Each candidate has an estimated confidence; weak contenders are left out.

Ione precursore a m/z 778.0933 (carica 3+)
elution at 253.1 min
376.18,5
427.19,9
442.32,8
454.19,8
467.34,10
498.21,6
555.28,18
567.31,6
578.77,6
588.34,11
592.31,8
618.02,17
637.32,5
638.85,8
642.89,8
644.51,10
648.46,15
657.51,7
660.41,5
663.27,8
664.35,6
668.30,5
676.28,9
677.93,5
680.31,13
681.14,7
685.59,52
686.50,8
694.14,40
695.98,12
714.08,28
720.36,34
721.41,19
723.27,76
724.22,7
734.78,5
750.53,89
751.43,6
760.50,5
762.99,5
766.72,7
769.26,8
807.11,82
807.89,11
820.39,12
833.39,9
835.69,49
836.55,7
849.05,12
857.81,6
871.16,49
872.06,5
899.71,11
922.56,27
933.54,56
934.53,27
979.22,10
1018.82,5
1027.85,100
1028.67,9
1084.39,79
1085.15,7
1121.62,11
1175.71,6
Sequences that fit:
- (+229.16)-SQEFVIPQEVILGAGQQLF, probability 90%
Formula: C105[13C]4H171N24[15N]O31 | Intensity explained: 55% | Bond coverage: 11 of 18 | Observed mass: 2331.258 Da | Specificity: one end was not made by the enzyme | Order not fixed by the main ion series: S1-V5, P7-E9
Identified fragments: 427.19: b2-H2O+, 592.31: y5+, 644.51: b9++, 663.27: y6+, 694.14: b10++, 720.36: y7+, 750.53: b11++, 807.11: b12++, 820.39: b5+, 833.39: y8+, 835.69: b13++, 871.16: b14++, 899.71: b15++, 933.54: b6+, 934.53: b6+ isotope, 1027.85: b17++, 1084.39: b18++

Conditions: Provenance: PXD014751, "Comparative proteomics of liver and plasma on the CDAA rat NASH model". The analysed material came from Rattus norvegicus. Protein digestion was performed with trypsin. Peptides were fragmented with CID and the spectra were recorded on Orbitrap Fusion Lumos. Fragment m/z values are accurate only to about 0.5.